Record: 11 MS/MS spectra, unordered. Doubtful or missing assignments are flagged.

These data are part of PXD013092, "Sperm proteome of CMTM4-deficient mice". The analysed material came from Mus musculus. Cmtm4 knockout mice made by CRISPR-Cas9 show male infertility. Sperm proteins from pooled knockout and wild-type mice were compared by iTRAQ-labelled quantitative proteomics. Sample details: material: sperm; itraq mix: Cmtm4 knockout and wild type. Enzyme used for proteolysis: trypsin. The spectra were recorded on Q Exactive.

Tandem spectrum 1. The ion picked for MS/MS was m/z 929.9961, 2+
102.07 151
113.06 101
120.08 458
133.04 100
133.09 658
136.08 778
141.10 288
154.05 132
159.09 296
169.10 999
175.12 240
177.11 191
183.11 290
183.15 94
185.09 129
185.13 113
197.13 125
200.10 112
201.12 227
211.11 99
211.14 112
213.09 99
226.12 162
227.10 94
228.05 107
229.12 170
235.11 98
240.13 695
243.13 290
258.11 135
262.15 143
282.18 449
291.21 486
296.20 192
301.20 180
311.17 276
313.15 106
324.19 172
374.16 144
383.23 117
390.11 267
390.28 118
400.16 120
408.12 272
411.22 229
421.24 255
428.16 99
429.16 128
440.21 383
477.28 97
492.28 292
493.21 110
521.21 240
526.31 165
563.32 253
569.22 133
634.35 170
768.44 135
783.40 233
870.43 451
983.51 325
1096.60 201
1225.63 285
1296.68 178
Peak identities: none
Candidate: unknown

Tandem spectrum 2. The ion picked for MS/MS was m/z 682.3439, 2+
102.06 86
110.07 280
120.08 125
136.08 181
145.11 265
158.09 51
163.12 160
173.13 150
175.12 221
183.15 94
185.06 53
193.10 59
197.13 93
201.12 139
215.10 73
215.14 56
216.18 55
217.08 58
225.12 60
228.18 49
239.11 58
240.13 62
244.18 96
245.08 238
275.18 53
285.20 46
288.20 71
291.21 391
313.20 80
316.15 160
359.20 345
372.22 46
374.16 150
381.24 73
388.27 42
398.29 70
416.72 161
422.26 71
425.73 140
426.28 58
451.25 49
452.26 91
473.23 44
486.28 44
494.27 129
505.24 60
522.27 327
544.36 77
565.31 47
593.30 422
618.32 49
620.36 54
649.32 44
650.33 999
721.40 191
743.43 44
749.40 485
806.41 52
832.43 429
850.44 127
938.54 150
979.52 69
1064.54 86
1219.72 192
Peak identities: none
Candidate: unassigned

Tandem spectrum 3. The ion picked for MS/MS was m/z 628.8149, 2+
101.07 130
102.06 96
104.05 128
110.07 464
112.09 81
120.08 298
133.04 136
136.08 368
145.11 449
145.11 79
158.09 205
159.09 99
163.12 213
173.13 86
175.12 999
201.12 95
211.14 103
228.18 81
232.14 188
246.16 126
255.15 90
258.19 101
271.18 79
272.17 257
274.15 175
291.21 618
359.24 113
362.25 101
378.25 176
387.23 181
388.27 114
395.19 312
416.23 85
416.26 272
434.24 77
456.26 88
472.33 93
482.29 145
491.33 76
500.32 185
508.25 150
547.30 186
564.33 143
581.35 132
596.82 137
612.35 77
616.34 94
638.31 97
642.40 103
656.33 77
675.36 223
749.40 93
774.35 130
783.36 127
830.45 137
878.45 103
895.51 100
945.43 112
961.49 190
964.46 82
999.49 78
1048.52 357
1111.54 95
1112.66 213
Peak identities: none
Candidate: no confident match

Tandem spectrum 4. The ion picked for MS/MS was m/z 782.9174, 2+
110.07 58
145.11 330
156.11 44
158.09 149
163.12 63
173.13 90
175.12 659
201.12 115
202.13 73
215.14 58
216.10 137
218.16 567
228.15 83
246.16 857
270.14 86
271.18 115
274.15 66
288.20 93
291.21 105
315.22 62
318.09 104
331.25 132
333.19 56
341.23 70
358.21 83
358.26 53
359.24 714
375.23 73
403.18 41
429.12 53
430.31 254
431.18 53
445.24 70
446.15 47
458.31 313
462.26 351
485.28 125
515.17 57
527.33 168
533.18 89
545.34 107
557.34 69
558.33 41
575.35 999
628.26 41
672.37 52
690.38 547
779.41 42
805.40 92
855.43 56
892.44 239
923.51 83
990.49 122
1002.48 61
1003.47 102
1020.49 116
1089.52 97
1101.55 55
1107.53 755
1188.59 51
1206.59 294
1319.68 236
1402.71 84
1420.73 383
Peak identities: 246.16 -> b1+, 359.24 -> b2+, 175.12 -> y1+, 218.16 -> a1+, 145.11 -> intact tag, 1206.59 -> b11+, 1319.68 -> b12+, 158.09 -> y1-NH3+, 331.25 -> a2+, 990.49 -> y10-H2O+, 228.15 -> y2-H2O+, 341.23 -> b2-H2O+, 557.34 -> b4+, 1101.55 -> b10-H2O+, 672.37 -> b5+, 1188.59 -> b11-H2O+
Candidate: (itraq4)-TLPTDAFAGTSLAR 55%

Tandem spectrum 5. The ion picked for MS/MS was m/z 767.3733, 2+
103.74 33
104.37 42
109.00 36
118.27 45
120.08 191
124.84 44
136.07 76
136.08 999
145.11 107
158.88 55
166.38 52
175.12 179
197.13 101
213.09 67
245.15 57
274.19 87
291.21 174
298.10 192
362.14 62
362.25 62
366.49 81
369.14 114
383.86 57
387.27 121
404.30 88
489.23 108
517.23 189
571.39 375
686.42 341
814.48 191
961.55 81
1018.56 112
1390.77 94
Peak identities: none
Candidate: not identified

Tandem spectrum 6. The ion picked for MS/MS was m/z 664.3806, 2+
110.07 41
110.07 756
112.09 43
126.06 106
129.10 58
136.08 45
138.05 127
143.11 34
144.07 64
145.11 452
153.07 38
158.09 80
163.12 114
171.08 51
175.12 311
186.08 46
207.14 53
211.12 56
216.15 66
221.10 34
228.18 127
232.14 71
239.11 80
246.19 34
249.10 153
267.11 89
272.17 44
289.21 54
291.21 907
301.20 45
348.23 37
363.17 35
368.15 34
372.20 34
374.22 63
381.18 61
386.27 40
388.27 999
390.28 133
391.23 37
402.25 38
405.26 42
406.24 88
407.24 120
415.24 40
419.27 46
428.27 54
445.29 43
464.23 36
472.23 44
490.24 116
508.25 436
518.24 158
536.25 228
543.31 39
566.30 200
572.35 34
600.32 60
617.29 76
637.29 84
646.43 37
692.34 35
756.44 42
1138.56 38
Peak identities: none
Candidate: not identified

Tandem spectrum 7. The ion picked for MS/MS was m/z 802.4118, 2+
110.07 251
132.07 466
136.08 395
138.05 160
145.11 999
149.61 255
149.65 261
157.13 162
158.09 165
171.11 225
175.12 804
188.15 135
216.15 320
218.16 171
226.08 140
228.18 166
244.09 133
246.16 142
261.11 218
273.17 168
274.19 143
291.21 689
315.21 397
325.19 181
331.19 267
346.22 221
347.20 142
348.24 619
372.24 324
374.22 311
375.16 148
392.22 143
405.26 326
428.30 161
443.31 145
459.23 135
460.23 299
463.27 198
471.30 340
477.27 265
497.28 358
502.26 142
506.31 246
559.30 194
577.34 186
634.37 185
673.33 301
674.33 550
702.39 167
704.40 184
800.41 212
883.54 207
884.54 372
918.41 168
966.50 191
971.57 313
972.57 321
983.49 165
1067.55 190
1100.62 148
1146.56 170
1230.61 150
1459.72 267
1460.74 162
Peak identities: none
Candidate: no peptide assigned

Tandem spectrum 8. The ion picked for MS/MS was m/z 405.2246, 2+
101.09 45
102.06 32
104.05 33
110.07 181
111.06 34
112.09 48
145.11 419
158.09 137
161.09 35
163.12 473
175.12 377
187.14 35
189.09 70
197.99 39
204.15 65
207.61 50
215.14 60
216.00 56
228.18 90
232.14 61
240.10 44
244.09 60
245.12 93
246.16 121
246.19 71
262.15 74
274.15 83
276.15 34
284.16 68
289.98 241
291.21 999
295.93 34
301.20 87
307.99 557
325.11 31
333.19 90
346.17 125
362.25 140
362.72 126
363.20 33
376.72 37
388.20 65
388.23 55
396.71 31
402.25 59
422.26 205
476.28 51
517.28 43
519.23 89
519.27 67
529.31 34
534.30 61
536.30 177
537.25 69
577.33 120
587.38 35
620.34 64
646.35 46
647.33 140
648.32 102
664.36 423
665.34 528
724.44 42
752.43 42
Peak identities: none
Candidate: unidentified

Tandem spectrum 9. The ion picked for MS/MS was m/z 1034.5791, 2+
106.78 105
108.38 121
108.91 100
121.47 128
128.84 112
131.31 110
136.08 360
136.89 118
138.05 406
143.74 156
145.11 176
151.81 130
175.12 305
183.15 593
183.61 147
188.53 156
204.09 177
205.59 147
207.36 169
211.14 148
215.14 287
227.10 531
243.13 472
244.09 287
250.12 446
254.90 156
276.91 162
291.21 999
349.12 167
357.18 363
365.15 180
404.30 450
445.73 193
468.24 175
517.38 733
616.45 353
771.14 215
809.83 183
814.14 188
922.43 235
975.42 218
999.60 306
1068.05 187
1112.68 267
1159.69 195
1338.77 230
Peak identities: none
Candidate: none found

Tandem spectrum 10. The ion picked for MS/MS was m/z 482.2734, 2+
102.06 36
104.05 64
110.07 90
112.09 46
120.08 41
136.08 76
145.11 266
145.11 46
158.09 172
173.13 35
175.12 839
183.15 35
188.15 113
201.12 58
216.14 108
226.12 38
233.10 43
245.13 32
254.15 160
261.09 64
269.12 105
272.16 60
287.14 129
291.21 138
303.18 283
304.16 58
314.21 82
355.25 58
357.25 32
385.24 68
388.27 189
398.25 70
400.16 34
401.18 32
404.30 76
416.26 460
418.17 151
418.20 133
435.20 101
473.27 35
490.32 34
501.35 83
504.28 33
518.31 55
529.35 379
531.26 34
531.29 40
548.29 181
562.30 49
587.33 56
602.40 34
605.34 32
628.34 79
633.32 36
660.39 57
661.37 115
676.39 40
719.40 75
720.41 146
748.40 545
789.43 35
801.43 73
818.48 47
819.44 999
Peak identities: none
Candidate: unknown

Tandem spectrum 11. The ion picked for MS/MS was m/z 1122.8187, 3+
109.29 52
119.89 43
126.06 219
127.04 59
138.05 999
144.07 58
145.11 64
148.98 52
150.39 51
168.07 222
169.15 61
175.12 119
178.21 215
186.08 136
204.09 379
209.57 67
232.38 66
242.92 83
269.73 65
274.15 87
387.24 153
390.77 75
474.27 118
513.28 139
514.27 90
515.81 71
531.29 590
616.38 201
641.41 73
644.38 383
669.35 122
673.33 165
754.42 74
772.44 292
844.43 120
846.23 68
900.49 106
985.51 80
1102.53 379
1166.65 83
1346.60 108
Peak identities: none
Candidate: no confident match